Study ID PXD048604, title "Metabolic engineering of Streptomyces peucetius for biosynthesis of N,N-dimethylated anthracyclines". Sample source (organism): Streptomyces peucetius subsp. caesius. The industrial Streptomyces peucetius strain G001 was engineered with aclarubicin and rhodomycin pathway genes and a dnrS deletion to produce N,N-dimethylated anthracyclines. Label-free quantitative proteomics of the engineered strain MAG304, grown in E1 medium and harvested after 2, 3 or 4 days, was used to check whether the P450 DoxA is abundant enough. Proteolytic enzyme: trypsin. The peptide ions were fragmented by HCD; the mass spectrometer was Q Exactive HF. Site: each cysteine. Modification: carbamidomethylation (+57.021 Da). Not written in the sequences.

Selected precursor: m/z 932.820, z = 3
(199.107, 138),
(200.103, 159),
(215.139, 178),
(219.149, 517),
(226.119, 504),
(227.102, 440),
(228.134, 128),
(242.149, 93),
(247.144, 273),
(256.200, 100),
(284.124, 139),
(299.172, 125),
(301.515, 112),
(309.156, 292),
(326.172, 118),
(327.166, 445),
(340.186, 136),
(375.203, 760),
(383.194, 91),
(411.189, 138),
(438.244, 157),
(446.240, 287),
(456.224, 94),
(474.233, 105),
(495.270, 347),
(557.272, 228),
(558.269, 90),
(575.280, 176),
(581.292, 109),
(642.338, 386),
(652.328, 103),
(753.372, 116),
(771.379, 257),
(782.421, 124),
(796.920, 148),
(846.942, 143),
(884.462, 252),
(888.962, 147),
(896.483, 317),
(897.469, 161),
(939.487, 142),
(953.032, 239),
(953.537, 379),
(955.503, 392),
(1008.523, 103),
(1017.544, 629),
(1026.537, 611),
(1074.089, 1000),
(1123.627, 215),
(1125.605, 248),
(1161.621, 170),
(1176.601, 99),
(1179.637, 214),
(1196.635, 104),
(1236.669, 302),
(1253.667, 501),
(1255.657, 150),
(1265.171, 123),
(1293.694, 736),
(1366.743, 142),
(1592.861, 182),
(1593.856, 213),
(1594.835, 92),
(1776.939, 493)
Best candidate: FVQAPQTFTPSPEIGAVAALEFGPHGK
Confidence: high
Modifications: none
Chemical formula: C130H194N32O37
Calculated mass: 2795.4283 Da
Share of listed intensity explained: 63%
Bonds covered: 17 of 26
Neutral mass: 2795.438 Da
Residues the ladder does not order: F1-V2, P5-F8, P10-S11, P12-E13, P24-K27
Fragment assignments:
(199.107, 138) = internal TP,
(200.103, 159) = internal QA,
(215.139, 178) = n/a,
(219.149, 517) = a2,
(226.119, 504) = internal PQ,
(227.102, 440) = internal PE,
(228.134, 128) = internal VQ,
(242.149, 93) = internal IGA,
(247.144, 273) = b2,
(256.200, 100) = n/a,
(284.124, 139) = n/a,
(299.172, 125) = internal VQA,
(301.515, 112) = n/a,
(309.156, 292) = internal PQT-H2O,
(326.172, 118) = n/a,
(327.166, 445) = internal PQT,
(340.186, 136) = internal PEI,
(375.203, 760) = b3,
(383.194, 91) = internal TPSP,
(411.189, 138) = internal PSPE,
(438.244, 157) = y4,
(446.240, 287) = b4,
(456.224, 94) = n/a,
(474.233, 105) = internal PQTF,
(495.270, 347) = y5,
(557.272, 228) = n/a,
(558.269, 90) = n/a,
(575.280, 176) = internal PQTFT,
(581.292, 109) = internal PSPEIG,
(642.338, 386) = y6,
(652.328, 103) = n/a,
(753.372, 116) = y7-H2O,
(771.379, 257) = y7,
(782.421, 124) = n/a,
(796.920, 148) = y16++,
(846.942, 143) = n/a,
(884.462, 252) = y8,
(888.962, 147) = y18++,
(896.483, 317) = n/a,
(897.469, 161) = n/a,
(939.487, 142) = y19++,
(953.032, 239) = n/a,
(953.537, 379) = n/a,
(955.503, 392) = y9,
(1008.523, 103) = y10-H2O,
(1017.544, 629) = n/a,
(1026.537, 611) = y10,
(1074.089, 1000) = n/a,
(1123.627, 215) = n/a,
(1125.605, 248) = y11,
(1161.621, 170) = n/a,
(1176.601, 99) = n/a,
(1179.637, 214) = y12-NH3,
(1196.635, 104) = y12,
(1236.669, 302) = n/a,
(1253.667, 501) = y13,
(1255.657, 150) = n/a,
(1265.171, 123) = n/a,
(1293.694, 736) = n/a,
(1366.743, 142) = y14,
(1592.861, 182) = y16,
(1593.856, 213) = y16 iso1,
(1594.835, 92) = n/a,
(1776.939, 493) = y18